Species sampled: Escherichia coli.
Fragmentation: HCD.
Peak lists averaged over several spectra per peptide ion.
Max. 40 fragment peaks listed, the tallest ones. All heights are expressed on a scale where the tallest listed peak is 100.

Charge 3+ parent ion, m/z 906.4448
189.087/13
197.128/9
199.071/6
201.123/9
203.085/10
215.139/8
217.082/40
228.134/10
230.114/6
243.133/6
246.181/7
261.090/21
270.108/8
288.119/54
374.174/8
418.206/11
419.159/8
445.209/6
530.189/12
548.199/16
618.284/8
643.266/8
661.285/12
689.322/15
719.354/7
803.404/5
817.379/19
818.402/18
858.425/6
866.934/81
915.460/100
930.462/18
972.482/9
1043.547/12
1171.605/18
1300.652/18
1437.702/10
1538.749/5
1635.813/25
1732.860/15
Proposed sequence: SEAMEIINPPPTHEQLIQAAENER, confident, 99%
Modifications: none; Elemental formula: C115H185N33O41S; Theoretical neutral mass: 2716.3126 Da; Bond coverage: 19 of 23
Peaks accounted for: y3 (418.206); y5 (618.284); y6 (689.322); y7 (817.379); y8 (930.462); y9 (1043.547); y10 (1171.605); y11 (1300.652); y12 (1437.702); y12++ (719.354); y13 (1538.749); y14 (1635.813); y14++ (818.402); y15 (1732.860); y15++ (866.934); y16++ (915.460); y17++ (972.482); b2 (217.082); b3 (288.119); b4 (419.159); b5 (548.199); b6 (661.285); y15-NH3++ (858.425); b2-H2O (199.071); b3-H2O (270.108); b5-H2O (530.189); a2 (189.087); int. AM (203.085); int. EI-CO (215.139); int. IN (228.134); int. EI (243.133); int. ME (261.090); int. MEI (374.174); int. AMEI (445.209)